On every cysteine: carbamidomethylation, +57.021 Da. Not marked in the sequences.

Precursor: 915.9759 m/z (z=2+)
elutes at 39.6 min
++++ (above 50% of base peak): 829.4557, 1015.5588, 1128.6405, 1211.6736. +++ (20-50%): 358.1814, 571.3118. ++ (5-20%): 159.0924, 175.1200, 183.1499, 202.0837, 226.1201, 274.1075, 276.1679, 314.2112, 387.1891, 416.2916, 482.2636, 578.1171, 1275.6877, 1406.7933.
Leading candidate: SNSGPLM[+15.9949]LVSPQQTVTR (90%)
Mods: oxidation on M7; Molecular formula: C76H131N23O27S; Mass error: +3.7 ppm; Bonds covered: 7 of 16; Precursor neutral mass: 1829.937 Da; Stretches of unproven order: S1-N2, S3-L6, V9-S10, P11-V15
Identified fragments: 175.1200 y1 | 202.0837 b2 | 226.1201 PQ internal | 276.1679 y2 | 358.1814 PLM[+15.9949] internal | 829.4557 y7 | 1015.5588 y9 | 1128.6405 y10 | 1211.6736 y11-CH4SO | 1275.6877 y11

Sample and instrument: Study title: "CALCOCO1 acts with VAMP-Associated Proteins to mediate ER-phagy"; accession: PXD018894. The biological source of the sample is Homo sapiens. Sample details: strain: Flp-In T-REx HEK293; material: cell lysate; genotype: stable expression of EGFP-CALCOCO1; treatment: bait: EGFP-CALCOCO1; extract: GFP immunoprecipitate. The digestion used trypsin. Acquired on Q Exactive with HCD.